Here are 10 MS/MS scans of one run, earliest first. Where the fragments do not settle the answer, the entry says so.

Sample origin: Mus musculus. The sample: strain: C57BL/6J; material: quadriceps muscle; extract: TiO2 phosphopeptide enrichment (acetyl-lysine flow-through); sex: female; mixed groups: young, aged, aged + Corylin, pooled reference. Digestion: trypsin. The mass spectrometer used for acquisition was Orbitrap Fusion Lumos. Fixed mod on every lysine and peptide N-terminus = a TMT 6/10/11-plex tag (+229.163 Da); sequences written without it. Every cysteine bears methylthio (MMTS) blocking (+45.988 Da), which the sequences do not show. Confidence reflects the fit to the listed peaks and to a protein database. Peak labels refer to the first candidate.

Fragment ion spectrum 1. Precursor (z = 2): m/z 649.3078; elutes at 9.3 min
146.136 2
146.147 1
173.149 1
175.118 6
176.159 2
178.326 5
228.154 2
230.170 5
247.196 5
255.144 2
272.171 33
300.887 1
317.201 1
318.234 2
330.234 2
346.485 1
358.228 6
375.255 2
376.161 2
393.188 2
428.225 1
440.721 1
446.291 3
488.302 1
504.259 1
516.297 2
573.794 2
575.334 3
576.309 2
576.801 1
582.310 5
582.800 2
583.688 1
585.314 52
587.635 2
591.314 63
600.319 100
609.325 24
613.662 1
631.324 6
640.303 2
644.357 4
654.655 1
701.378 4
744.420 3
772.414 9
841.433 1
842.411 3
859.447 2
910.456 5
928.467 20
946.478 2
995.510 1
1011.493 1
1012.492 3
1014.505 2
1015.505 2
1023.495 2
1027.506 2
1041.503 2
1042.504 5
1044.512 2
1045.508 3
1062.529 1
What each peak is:
600.319  precursor-H3PO4²⁺
272.171  y2
928.467  b8-H3PO4
772.414  b6
358.228  b1
175.118  y1
230.170  tag ion
644.357  b4
701.378  b5
744.420  a6
516.297  b3
255.144  y2-NH3
859.447  b7
330.234  a1
640.303  precursor-H2O²⁺
428.225  y4-H3PO4
841.433  b7-H2O
488.302  a3
Matches:
  QGTQGASS[+79.9663]PR: 98%
Intensity explained: 46% | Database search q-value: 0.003 | Organism: Mus musculus

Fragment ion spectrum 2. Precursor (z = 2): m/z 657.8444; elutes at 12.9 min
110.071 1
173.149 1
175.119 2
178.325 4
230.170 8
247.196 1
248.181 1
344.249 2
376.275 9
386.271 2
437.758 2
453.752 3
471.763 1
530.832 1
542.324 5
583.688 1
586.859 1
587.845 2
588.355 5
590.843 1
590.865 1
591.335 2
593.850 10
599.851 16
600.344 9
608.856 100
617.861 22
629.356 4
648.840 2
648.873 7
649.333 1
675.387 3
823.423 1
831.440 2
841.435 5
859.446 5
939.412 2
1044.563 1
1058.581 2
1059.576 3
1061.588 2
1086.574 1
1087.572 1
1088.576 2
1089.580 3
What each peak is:
608.856  precursor-H3PO4²⁺
376.275  y1
230.170  tag ion
588.355  y3
841.435  b6-H3PO4
542.324  b3-H3PO4
629.356  b4-H3PO4
675.387  y4
386.271  b1
831.440  y6-H3PO4
939.412  b6
648.840  precursor-H2O²⁺
649.333  precursor-NH3²⁺
Matches:
  RSS[+79.9663]SPDK: 60%
  RS[+79.9663]SSPDK: 35%
The site of the modification is ambiguous.

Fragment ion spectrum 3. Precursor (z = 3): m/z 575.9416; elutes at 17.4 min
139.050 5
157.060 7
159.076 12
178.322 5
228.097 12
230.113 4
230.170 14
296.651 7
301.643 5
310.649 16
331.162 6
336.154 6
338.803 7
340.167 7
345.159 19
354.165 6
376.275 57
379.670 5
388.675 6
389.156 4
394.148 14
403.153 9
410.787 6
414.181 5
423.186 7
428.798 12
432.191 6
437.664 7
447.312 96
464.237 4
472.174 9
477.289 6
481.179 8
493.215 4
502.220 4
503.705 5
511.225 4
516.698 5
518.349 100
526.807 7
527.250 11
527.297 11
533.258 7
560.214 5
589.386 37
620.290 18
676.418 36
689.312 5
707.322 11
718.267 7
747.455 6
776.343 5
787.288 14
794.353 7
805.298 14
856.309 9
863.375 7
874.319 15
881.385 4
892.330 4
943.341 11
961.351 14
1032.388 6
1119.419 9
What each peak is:
518.349  y3
447.312  y2
376.275  y1
589.386  y4
676.418  y5
620.290  b4-H3PO4
874.319  b6-H2O
805.298  b5
961.351  b7-H2O
787.288  b5-H2O
230.170  tag ion
159.076  int SA
707.322  b5-H3PO4
1119.419  b9-H2O
533.258  b3-H3PO4
794.353  b6-H3PO4
718.267  b4
747.455  y6
1032.388  b8-H2O
464.237  b2
892.330  b6
881.385  b7-H3PO4
230.113  int ASA
Matches:
  SM[+15.9949]S[+79.9663]SSSSASAAAK: 85%
  S[+79.9663]M[+15.9949]SSSSSASAAAK: 10%
The site of the modification is ambiguous.
Intensity explained: 62% | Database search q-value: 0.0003 | Organism: Mus musculus

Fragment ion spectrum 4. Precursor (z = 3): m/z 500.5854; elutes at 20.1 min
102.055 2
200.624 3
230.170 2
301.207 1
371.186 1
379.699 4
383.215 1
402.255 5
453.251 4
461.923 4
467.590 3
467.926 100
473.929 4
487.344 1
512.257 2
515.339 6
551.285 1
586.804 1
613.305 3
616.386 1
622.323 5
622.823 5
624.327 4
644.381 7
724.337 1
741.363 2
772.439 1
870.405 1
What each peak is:
467.926  precursor-H3PO4³⁺
644.381  b4
515.339  b3
402.255  b2
379.699  y6-H3PO4²⁺
200.624  y3-H3PO4²⁺
102.055  imm(E)
230.170  tag ion
551.285  y9-H3PO4²⁺
616.386  a4
772.439  b5
301.207  b1
487.344  a3
Matches:
  ATLEQTERS[+79.9663]R: 85%
  ATLEQT[+79.9663]ERSR: 10%
The site of the modification is ambiguous.
Intensity explained: 77% | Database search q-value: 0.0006

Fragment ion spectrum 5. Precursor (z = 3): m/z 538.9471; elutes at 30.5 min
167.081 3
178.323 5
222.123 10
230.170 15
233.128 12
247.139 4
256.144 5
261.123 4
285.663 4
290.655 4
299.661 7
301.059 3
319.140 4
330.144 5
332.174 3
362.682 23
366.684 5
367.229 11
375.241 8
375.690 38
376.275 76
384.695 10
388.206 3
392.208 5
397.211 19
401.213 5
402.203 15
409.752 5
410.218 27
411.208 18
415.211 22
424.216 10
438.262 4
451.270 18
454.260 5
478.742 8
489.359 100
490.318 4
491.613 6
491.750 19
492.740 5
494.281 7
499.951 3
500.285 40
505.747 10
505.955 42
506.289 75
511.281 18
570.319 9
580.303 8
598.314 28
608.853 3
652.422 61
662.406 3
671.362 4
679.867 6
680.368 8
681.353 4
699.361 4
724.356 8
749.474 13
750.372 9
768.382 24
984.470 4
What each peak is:
489.359  y2
376.275  y1
506.289  precursor-H3PO4³⁺
652.422  y3
598.314  b4
768.382  b6-H3PO4
511.281  b3
230.170  tag ion
749.474  y4
233.128  int PY-CO
367.229  b1
384.695  b6-H3PO4²⁺
570.319  a4
375.241  y4²⁺
580.303  b4-H2O
299.661  b4²⁺
409.752  y5-H3PO4²⁺
256.144  b3²⁺
454.260  b2
699.361  b5
671.362  a5
681.353  b5-H2O
247.139  b3-H2O²⁺
261.123  int PY
290.655  b4-H2O²⁺
Matches:
  HSGSTS[+79.9663]PYLK: 99%
Intensity explained: 54% | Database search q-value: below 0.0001 | Organism: Mus musculus

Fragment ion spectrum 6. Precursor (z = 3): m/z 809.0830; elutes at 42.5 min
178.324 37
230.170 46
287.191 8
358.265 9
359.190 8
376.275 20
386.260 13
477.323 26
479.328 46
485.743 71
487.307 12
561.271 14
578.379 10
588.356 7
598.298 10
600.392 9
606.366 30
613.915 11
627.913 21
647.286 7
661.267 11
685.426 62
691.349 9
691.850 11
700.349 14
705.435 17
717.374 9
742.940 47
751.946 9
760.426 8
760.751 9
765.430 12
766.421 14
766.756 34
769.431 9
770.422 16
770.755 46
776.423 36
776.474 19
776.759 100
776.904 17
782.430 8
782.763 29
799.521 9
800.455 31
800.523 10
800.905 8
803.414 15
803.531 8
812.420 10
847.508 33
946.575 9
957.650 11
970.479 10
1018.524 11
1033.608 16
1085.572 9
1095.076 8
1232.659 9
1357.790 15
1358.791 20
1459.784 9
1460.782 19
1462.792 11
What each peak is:
485.743  b7-H3PO4²⁺
230.170  tag ion
776.423  precursor-H3PO4³⁺
847.508  y6
606.366  y3
477.323  y2
1358.791  y11 M+1
376.275  y1
776.474  y5
705.435  y4
1033.608  y8
803.414  precursor-NH3³⁺
1357.790  y11
561.271  b3
700.349  b4-NH3
691.850  b11-H3PO4²⁺ M+1
598.298  b9-H3PO4²⁺
970.479  b7-H3PO4
691.349  b11-H3PO4²⁺
358.265  y1-H2O
946.575  y7
717.374  b4
359.190  b4²⁺
647.286  b9²⁺
588.356  y3-H2O
Matches:
  SEDRPSS[+79.9663]PQVSVAAVETK: 85%
  SEDRPS[+79.9663]SPQVSVAAVETK: 15%
The site of the modification is ambiguous.
Intensity explained: 39%

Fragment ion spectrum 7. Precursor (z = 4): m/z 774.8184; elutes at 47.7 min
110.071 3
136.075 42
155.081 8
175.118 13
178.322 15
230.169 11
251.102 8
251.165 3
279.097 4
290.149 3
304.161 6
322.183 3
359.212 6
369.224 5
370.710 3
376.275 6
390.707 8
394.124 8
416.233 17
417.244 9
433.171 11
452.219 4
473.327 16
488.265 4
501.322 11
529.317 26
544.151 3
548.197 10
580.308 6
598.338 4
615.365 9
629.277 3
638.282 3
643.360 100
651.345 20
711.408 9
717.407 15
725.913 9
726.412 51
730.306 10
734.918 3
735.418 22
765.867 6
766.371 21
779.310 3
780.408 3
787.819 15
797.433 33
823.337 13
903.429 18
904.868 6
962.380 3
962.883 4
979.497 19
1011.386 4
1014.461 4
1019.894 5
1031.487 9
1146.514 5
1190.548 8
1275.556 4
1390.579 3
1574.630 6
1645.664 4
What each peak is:
643.360  b4
136.075  imm(Y)
797.433  b6
529.317  b3
766.371  y6
651.345  y5
903.429  y7
416.233  b2
787.819  y13-H3PO4²⁺
823.337  y14-H3PO4²⁺
175.118  y1
230.169  tag ion
433.171  int PGYD
501.322  a3
730.306  y12-H3PO4²⁺
548.197  int PGYDD
615.365  a4
417.244  y3
1031.487  y8
394.124  int YDD
1190.548  b9
155.081  int PG
251.102  int YD-CO
904.868  y15-H3PO4²⁺
359.212  b1
1574.630  y13-H3PO4
580.308  y4
304.161  y2
1146.514  y9
1019.894  y17-H3PO4²⁺
279.097  int YD
962.883  y16-H3PO4²⁺ M+1
452.219  y7²⁺
1645.664  y14-H3PO4
1014.461  y8-NH3
1275.556  y10
110.071  imm(H)
780.408  b6-NH3
638.282  y10²⁺
962.380  y16-H3PO4²⁺
629.277  y10-H2O²⁺
1390.579  y11
Matches:
  EGINPGYDDYADS[+79.9663]DEDQHDAYLER: 99%
Intensity explained: 70% | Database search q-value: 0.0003 | Organism: Mus musculus

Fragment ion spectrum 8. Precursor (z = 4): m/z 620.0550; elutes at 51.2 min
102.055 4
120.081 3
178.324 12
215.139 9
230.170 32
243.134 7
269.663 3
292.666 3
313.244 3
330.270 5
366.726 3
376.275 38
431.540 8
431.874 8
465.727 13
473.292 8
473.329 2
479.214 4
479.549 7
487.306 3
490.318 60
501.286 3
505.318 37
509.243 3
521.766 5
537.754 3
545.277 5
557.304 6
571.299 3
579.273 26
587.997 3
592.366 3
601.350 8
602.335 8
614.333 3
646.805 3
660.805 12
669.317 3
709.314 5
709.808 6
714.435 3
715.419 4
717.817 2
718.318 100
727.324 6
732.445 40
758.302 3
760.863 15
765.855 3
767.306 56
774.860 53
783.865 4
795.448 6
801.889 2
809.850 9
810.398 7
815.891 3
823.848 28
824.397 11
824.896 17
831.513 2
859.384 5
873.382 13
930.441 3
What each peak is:
718.318  b11-H3PO4²⁺
490.318  y2
767.306  b11²⁺
774.860  b12-H3PO4²⁺
732.445  y4
376.275  y1
230.170  tag ion
823.848  b12²⁺
579.273  b9-H3PO4²⁺
824.896  b13-H3PO4²⁺ M+1
873.382  b13²⁺
465.727  b6²⁺
660.805  b10-H3PO4²⁺
824.397  b13-H3PO4²⁺
215.139  int LE-CO
601.350  y3-H2O
602.335  y3-NH3
473.292  y2-NH3
243.134  int LE
545.277  b3
102.055  imm(E)
715.419  y4-NH3
537.754  b8²⁺
714.435  y4-H2O
930.441  b6
509.243  b7²⁺
758.302  b11-H2O²⁺
366.726  y4²⁺
831.513  y5
Matches:
  EADRNDSGT[+79.9663]YDLVLENK: 95%
Intensity explained: 74% | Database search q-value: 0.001 | Organism: Mus musculus

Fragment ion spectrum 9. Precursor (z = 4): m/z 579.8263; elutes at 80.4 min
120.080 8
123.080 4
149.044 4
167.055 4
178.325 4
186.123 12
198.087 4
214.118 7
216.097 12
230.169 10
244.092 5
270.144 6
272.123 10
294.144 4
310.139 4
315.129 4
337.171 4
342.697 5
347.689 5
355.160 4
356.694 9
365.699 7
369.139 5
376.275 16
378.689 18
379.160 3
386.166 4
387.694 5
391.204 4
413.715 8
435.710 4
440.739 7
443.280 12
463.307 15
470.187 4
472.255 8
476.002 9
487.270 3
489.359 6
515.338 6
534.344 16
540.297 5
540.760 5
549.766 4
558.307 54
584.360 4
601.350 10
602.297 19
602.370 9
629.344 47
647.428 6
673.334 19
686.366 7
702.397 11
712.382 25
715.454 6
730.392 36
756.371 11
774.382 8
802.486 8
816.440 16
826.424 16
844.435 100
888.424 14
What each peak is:
534.344  y3
376.275  y1
463.307  y2
230.169  tag ion
602.370  b4
120.080  imm(F)
802.486  b6
715.454  b5
647.428  y4
515.338  b3
584.360  b4-H2O
Matches:
  TLASLSPETS[+79.9663]LFIIASK: 35%
  TLASLS[+79.9663]PETSLFIIASK: 30%
  TLASLSPET[+79.9663]SLFIIASK: 20%
The site of the modification is ambiguous.

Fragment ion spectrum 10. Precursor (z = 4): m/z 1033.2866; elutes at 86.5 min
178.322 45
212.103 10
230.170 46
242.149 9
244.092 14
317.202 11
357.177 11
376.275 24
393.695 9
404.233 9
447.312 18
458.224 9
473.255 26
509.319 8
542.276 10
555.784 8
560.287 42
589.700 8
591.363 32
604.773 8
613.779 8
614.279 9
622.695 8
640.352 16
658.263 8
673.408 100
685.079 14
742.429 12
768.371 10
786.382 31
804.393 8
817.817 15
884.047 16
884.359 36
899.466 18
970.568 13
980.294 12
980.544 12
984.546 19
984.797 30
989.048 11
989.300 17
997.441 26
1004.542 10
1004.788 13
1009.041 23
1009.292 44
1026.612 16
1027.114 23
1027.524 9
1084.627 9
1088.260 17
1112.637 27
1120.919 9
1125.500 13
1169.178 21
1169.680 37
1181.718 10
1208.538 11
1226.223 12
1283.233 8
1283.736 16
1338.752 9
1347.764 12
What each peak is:
673.408  y4
230.170  tag ion
560.287  b4-H3PO4
1169.680  y18-H3PO4²⁺ M+1
884.359  b6
591.363  y9-H3PO4²⁺
786.382  b6-H3PO4
1112.637  y17-H3PO4²⁺
997.441  b7
473.255  b3-H2O
376.275  y1
1027.114  y15-H3PO4²⁺ M+1
1169.178  y18-H3PO4²⁺
447.312  y2
899.466  b7-H3PO4
1283.736  y20-H3PO4²⁺ M+1
1026.612  y15-H3PO4²⁺
884.047  y12-H3PO4²⁺
640.352  y9²⁺
244.092  int QD
1125.500  b8
742.429  y5-H3PO4
357.177  int LQD
1208.538  b9-H2O
317.202  b1
1181.718  y9-H3PO4
1027.524  b8-H3PO4
404.233  b2
458.224  int TLQD
242.149  int LQ
658.263  b4
1283.233  y20-H3PO4²⁺
Matches:
  SSSS[+79.9663]PELQTLQDILGDLGDKIDIGRLS[+79.9663]PEAK: 55%
  SSS[+79.9663]SPELQTLQDILGDLGDKIDIGRLS[+79.9663]PEAK: 45%
The site of the modification is ambiguous.
Organism: Mus musculus